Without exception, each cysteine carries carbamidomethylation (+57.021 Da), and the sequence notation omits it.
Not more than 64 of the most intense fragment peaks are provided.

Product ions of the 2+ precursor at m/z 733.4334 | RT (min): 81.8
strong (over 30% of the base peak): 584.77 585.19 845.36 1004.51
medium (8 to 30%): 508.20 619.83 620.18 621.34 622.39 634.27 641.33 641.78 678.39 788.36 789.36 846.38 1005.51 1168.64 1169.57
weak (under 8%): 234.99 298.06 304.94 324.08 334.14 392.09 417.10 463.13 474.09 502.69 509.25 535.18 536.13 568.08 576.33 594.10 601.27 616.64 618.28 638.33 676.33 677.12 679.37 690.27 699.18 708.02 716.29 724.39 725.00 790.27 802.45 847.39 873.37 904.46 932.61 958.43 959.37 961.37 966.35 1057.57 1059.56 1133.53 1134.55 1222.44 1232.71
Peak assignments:
- y5, 535.18
- y6 +V, 634.27
- y8 +PG, 788.36
- y9 +G, 845.36
- y10 +L, 958.43
- y12 +PL, 1168.64
- y12++, 585.19
- y13++ +L, 641.78
- b3 +AIL, 298.06
- b5 +PL, 508.20
- b6 +L, 621.34
- b7 +G, 678.39
- y4-NH3, 417.10
- parent-H2O++, 724.39
- b5 isotope, 509.25
- b6 isotope, 622.39
- y8 isotope, 789.36
- y9 isotope, 846.38
- y10 isotope, 959.37
Proposed peptide: AILPLLGPGVTETGK
Certainty: 99%
Modifications: none
Calculated mass: 1464.8552 Da
Explained intensity: 49%
Bond coverage: 7 of 14
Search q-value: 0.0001
Stretches of unproven order: A1-I2, P4-L5, P8-G9, T11-K15

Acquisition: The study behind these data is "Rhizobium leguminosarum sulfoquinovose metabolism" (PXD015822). Species sampled: Rhizobium cf. leguminosarum. Experimental condition: material: whole cell lysate; treatment: sulfoquinovose. enzyme=trypsin. Measured on LTQ Orbitrap Elite (CID). Fragment tolerance: 0.5 m/z.